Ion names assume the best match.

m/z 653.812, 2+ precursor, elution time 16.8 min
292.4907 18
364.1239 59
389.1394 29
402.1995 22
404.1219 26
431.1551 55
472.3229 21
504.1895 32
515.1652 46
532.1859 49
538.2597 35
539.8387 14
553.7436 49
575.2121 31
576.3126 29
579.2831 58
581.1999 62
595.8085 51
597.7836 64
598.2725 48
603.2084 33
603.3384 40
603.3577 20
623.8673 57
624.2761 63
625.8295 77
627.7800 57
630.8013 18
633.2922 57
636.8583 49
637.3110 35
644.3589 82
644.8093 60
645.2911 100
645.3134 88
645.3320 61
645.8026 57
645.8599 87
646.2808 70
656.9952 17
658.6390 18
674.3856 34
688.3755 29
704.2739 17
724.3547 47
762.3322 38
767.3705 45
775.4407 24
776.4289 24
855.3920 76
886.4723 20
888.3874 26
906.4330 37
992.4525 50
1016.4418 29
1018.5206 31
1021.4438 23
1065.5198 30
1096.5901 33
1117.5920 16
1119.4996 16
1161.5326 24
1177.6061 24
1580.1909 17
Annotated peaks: 603.3384 = y6, 775.4407 = y8, 1018.5206 = y10, 404.1219 = b3, 532.1859 = b4, 603.2084 = b5, 704.2739 = b6, 888.3874 = b8, 1016.4418 = b9, 402.1995 = y4-NH3, 886.4723 = y9-NH3, 515.1652 = b4-NH3, 504.1895 = a4, 644.8093 = precursor-H2O++, 645.2911 = precursor-NH3++, 645.3134 = precursor-H2O++ M+1
Proposed sequence: C[Carbamidomethyl]QDQATAIQSGK (almost certain, 99%)
Molecular formula: C51H87N17O21S; Matched intensity: 24%; Bond coverage: 7 of 11; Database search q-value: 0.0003; From protein: Adaptive-response sensory-kinase SasA (NEF87_003383, A0ABY6HUA2); Protein positions: 78-89; Stretches of unproven order: C1-Q2, A7-I8, S10-K12

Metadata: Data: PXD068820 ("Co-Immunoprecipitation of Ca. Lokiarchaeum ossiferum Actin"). Taxon: Candidatus Lokiarchaeum ossiferum. Mild formaldehyde crosslinking, detergent lysis, anti-Lokiactin or IgG magnetic-bead IP; on-bead LysC/trypsin digestion, C18 StageTips; nanoLC (Aurora C18, 60 min gradient) on timsTOF HT in DDA-PASEF mode; FragPipe label-free quantification. The digestion used trypsin. Note that the instrument was timsTOF HT.